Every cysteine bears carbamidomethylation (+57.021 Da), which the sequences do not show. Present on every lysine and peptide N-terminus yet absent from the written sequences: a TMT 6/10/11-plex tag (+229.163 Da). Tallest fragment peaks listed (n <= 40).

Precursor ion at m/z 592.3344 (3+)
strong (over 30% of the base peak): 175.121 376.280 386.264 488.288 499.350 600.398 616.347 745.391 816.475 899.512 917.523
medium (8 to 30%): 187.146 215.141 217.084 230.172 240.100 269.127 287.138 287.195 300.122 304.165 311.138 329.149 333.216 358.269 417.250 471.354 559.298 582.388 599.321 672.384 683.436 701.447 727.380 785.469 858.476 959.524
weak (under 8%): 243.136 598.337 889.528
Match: GVLTTDTIEQAIER
Posterior probability: 99%
Also possible: none
PTMs: only the fixed ones
Bond coverage: 13 of 13
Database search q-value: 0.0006
Taxon: Desulfitobacterium hafniense
Stretches of unproven order: none
Annotation: 175.121 y1; 304.165 y2; 417.250 y3; 488.288 y4; 616.347 y5; 745.391 y6; 858.476 y7; 959.524 y8; 287.195 b1; 386.264 b2; 499.350 b3; 600.398 b4; 701.447 b5; 816.475 b6; 917.523 b7; 287.138 y2-NH3; 598.337 y5-H2O; 599.321 y5-NH3; 727.380 y6-H2O; 582.388 b4-H2O; 683.436 b5-H2O; 899.512 b7-H2O; 358.269 a2; 471.354 a3; 889.528 a7; 187.146 internal LT-CO; 215.141 internal LT; 217.084 internal TD; 243.136 internal IE; 311.138 internal EQA-H2O; 329.149 internal EQA; 230.172 whole tag

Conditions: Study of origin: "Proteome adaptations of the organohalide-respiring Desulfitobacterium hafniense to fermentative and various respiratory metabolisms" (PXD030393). Organism of origin: Desulfitobacterium hafniense DCB-2. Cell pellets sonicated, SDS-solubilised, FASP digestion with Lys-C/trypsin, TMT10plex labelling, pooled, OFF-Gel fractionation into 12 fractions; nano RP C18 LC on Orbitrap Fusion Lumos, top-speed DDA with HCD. The sample: strain: DCB-2; material: cells; extract: OFF-Gel peptide fraction; fraction: 01. The proteins had been digested by trypsin. The instrument in this experiment was Orbitrap Fusion Lumos; ions were fragmented by HCD.